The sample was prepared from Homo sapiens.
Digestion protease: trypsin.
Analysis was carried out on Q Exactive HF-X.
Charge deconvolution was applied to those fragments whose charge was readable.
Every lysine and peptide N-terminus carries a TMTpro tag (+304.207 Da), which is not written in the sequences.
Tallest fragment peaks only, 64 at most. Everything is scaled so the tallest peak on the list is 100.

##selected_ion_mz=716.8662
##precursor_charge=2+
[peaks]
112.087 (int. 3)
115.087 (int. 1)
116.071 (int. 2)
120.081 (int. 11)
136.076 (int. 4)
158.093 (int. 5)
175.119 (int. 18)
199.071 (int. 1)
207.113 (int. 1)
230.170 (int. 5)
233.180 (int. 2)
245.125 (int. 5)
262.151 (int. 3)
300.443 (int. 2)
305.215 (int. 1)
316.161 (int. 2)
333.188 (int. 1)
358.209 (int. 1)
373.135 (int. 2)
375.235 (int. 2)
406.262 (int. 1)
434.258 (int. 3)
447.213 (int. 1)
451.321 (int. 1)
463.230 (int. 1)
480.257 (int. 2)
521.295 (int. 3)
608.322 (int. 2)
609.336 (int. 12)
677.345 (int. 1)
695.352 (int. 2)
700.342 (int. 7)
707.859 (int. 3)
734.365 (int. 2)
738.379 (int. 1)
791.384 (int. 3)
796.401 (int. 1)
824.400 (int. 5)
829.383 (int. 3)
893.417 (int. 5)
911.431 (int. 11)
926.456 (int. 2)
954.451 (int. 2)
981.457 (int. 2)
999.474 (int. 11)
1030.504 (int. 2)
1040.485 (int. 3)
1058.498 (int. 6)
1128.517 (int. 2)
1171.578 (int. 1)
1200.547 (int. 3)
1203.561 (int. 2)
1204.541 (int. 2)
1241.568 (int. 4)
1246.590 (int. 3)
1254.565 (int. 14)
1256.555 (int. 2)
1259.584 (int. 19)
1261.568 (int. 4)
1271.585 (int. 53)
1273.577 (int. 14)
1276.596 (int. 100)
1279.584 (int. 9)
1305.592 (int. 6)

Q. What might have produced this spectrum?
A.
1. ESSSESFISR (0.99)

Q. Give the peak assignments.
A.
175.119,y1
609.336,y5
120.081,Imm-F
999.474,y9
911.431,b6
1058.498,b7
824.400,b5
158.093,y1-17
893.417,b6-18
245.125,y2-17
1040.485,b7-18
434.258,b1
112.087,Imm-R-17
707.859,precursor-18^2
262.151,y2
608.322,b3
375.235,y3
695.352,b4
981.457,y9-18
1030.504,a7
305.215,whole tag
406.262,a1
738.379,y6
796.401,a5
677.345,b4-18
358.209,y3-17
1171.578,b8

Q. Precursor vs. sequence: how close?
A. Calculation gives m/z 716.8656, hence an error of +0.9 ppm.

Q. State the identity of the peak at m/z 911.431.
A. The peak at m/z 911.431 is assigned to b6, which represents the first 6 residues (ESSSES), charge 1+.

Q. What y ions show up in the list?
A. y1, y2, y3, y5, y6 and y9.